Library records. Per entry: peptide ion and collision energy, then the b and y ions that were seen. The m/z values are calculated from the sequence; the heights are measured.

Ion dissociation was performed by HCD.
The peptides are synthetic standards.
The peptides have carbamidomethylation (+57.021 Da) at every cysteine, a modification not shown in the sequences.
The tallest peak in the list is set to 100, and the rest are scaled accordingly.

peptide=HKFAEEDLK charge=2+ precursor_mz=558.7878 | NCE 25
147.113 20 y1+
260.197 88 y2+
266.161 59 b2+
375.224 6 y3+
413.230 9 b3+
429.193 6 b7++
484.267 3 b4+
485.735 6 b8++
490.258 28 y8++
504.266 7 y4+
613.309 6 b5+
633.309 4 y5+
704.346 16 y6+
742.352 4 b6+
851.415 100 y7+
857.379 65 b7+
970.463 14 b8+
979.509 21 y8+

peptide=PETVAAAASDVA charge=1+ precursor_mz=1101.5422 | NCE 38
189.123 2 y2+
227.103 79 b2+
328.150 100 b3+
427.219 21 b4+
498.256 16 b5+
569.293 11 b6+
640.330 4 b7+

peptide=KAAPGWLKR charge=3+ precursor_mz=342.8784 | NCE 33
152.111 1 y2++
175.119 57 y1+
200.139 2 b2+
208.653 4 y3++
271.176 10 b3+
301.692 6 y4++
303.214 43 y2+
330.203 10 y5++
368.229 1 b4+
378.729 100 y6++
414.248 6 y7++
416.298 57 y3+
425.251 7 b5+
449.767 1 y8++
602.377 21 y4+
611.330 2 b6+
659.399 57 y5+
756.452 23 y6+
827.489 1 y7+

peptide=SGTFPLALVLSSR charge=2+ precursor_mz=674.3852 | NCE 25
145.061 1 b2+
175.119 1 y1+
246.108 24 b3+
262.151 2 y2+
349.183 9 y3+
393.177 12 b4+
429.774 1 y8++
462.267 11 y4+
478.300 48 y9++
490.230 2 b5+
551.835 24 y10++
561.336 13 y5+
602.358 1 y11++
603.314 3 b6+
630.869 1 y12++
674.420 11 y6+
745.457 14 y7+
787.435 2 b8+
858.541 7 y8+
886.503 2 b9+
955.594 100 y9+
999.587 1 b10+
1086.619 1 b11+
1102.662 5 y10+
1203.710 1 y11+

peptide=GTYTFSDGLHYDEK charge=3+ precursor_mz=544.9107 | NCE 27
147.113 6 y1+
159.076 23 b2+
276.155 31 y2+
322.140 2 b3+
346.156 4 y5++
391.182 5 y3+
423.187 6 b4+
431.209 10 y7++
488.722 6 y8++
532.238 38 y9++
554.246 10 y4+
570.256 1 b5+
605.772 100 y10++
656.296 88 y11++
657.288 3 b6+
691.305 12 y5+
737.828 61 y12++
743.810 1 b13++
804.389 2 y6+
861.410 8 y7+
976.437 7 y8+
1063.469 19 y9+
1210.537 8 y10+
1311.585 1 y11+